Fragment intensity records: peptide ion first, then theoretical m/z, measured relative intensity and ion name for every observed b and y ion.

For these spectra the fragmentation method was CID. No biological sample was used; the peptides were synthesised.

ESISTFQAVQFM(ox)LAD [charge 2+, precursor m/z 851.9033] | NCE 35
318.166 3.80 y_3
330.166 7.63 b_3
417.198 4.24 b_4
465.201 8.65 y_4
518.246 6.60 b_5
612.270 19.45 y_5
665.314 11.86 b_6
740.328 100.00 y_6
793.373 38.71 b_7
839.397 33.08 y_7
864.410 8.60 b_8
910.434 30.79 y_8
963.478 51.21 b_9
1038.492 23.72 y_9
1091.537 32.30 b_10
1185.561 15.22 y_10
1238.605 9.32 b_11
1286.609 4.94 y_11
1373.641 5.41 y_12
1385.641 10.81 b_12
1498.725 1.99 b_13

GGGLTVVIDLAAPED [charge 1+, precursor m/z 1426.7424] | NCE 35
485.272 0.80 b_6
584.340 2.84 b_7
697.424 5.86 b_8
730.325 0.57 y_7
812.451 6.07 b_9
843.409 2.65 y_8
925.535 10.48 b_10
942.478 0.29 y_9
996.572 34.23 b_11
1041.546 0.49 y_10
1067.609 100.00 b_12
1142.594 0.29 y_11
1164.662 2.40 b_13
1293.705 11.35 b_14
1312.699 0.65 y_13

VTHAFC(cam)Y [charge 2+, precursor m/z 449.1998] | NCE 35
182.081 46.85 y_1
201.123 0.56 b_2
205.113 0.22 b_4 2+
338.182 3.53 b_3
342.112 26.37 y_2
358.663 22.22 b_6 2+
399.666 0.16 y_6 2+
409.219 6.92 b_4
489.180 4.77 y_3
556.288 29.93 b_5
560.217 1.54 y_4
697.276 2.15 y_5
716.318 100.00 b_6
798.324 2.35 y_6

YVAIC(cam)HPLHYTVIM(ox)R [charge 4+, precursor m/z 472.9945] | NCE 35
175.119 0.15 y_1
218.123 0.20 y_3 2+
263.139 6.01 b_2
267.657 0.06 y_4 2+
312.497 0.11 y_7 3+
318.181 0.13 y_5 2+
322.154 0.17 y_2
334.176 0.47 b_3
350.192 0.06 y_8 3+
364.520 0.23 b_9 3+
372.679 0.24 b_6 2+
382.543 0.35 y_9 3+
399.713 0.85 y_6 2+
418.874 0.47 b_10 3+
421.205 0.04 b_7 2+
428.229 0.21 y_10 3+
435.238 0.88 y_3
447.260 0.10 b_4
452.557 1.66 b_11 3+
477.747 0.02 b_8 2+
485.580 0.07 b_12 3+
519.267 3.88 y_12 3+
524.784 0.23 y_8 2+
534.307 1.14 y_4
542.946 100.00 y_13 3+
546.276 1.17 b_9 2+
573.310 2.53 y_9 2+
575.969 8.07 y_14 3+
607.291 0.07 b_5
627.808 0.12 b_10 2+
635.354 1.36 y_5
641.840 1.09 y_10 2+
678.332 0.11 b_11 2+
721.855 3.27 y_11 2+
727.866 0.05 b_12 2+
744.350 0.14 b_6
778.397 0.35 y_12 2+
798.418 0.47 y_6
813.916 0.07 y_13 2+
841.403 0.02 b_7
935.477 0.03 y_7
1048.561 0.05 y_8
1091.546 0.01 b_9
1145.614 0.01 y_9

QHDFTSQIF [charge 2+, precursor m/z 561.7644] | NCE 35
166.086 4.54 y_1
266.125 0.53 b_2
279.170 11.66 y_2
315.138 1.27 b_5 2+
381.152 0.45 b_3
407.229 4.35 y_3
422.683 15.27 b_7 2+
479.225 100.00 b_8 2+
494.261 3.18 y_4
528.220 1.89 b_4
595.309 1.19 y_5
629.268 4.44 b_5
716.300 3.98 b_6
742.377 0.96 y_6
844.358 34.47 b_7
857.404 0.74 y_7
957.442 17.98 b_8
994.463 0.11 y_8

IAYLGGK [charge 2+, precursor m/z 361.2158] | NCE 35
147.113 0.22 y_1
185.128 28.86 b_2
204.134 0.27 y_2
261.156 6.10 y_3
269.155 1.54 y_5 2+
304.674 0.07 y_6 2+
348.192 4.12 b_3
374.240 7.39 y_4
461.276 2.54 b_4
518.297 0.17 b_5
537.303 100.00 y_5
575.319 0.17 b_6
608.340 29.57 y_6